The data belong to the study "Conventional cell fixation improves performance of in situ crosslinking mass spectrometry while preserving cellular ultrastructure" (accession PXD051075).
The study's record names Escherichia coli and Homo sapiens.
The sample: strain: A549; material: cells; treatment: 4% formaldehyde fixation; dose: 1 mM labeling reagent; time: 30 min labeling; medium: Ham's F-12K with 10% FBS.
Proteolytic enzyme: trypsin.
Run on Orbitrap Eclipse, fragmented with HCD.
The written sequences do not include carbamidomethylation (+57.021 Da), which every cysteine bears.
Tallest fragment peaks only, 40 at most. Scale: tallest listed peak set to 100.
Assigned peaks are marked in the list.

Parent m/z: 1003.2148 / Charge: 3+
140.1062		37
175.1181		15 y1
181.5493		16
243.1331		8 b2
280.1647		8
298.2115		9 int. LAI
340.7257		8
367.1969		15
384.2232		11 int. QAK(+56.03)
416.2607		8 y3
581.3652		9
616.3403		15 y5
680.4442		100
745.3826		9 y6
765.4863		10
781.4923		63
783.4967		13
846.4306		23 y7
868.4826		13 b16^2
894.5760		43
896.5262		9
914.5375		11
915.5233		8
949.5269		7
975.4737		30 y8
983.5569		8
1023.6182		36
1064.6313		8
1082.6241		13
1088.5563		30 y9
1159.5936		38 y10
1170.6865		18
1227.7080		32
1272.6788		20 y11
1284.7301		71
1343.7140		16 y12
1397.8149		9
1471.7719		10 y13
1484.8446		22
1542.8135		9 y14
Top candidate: IEGEGSVLQAK(+56.03)LK(+56.03)AQALAIETEAELQR (about even, 60%) or other (about even, 40%)